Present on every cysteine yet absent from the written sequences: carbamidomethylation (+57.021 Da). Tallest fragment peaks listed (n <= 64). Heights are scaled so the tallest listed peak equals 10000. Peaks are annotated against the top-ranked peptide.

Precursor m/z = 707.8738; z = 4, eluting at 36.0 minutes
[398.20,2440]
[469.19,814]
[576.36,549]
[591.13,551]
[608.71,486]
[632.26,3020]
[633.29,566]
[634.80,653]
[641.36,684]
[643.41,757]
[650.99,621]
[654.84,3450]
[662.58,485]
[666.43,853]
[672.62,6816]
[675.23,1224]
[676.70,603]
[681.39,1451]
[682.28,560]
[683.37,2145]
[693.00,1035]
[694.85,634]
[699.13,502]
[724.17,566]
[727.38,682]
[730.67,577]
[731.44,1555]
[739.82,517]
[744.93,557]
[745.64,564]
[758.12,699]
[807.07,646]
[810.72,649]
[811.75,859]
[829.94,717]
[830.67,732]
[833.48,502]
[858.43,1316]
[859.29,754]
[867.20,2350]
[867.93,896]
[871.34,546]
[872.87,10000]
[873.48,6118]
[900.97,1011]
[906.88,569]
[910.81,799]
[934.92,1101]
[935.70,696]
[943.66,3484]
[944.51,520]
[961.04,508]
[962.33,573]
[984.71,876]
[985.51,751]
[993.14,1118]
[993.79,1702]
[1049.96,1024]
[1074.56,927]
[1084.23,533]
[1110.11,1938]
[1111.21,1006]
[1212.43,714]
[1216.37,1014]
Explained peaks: y24(3+) at 872.87 | y16(2+) at 873.48 | y6 at 632.26 | y4 at 398.20 | y7 at 731.44 | b18(2+) at 993.14 | b19(2+) at 1049.96 | b22(2+) or y11 at 1216.37 | y5 at 469.19 | b11 at 1212.43 | b15(2+) at 807.07 | y6 13C at 633.29 | y14(2+) at 744.93
Peptide candidates:
1. VIGANKNQEEEKSGKWEGLVYAPPGK [99%]
Calculated mass: 2827.4505 Da
Error: +5.5 ppm
Matched intensity: 35%
Cleavages seen: 10 of 25
Protein: Thyroid hormone receptor-associated protein 3 (THRAP3, Q9Y2W1)
Measured neutral mass: 2827.466 Da
Order not shown by the fragments: V1-I2, G3-E10, S13-K15, W16-G18, P23-K26

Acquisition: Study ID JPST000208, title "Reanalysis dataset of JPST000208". Species of origin: Homo sapiens. Conditions of this sample: material: cultured cells; health: colorectal cancer; mixed cell lines: SW480 (non-metastatic) and SW620 (metastatic). Protease for the digest: trypsin. Mass spectrometer used: LTQ Orbitrap Velos. Fragment tolerance: 0.5 m/z.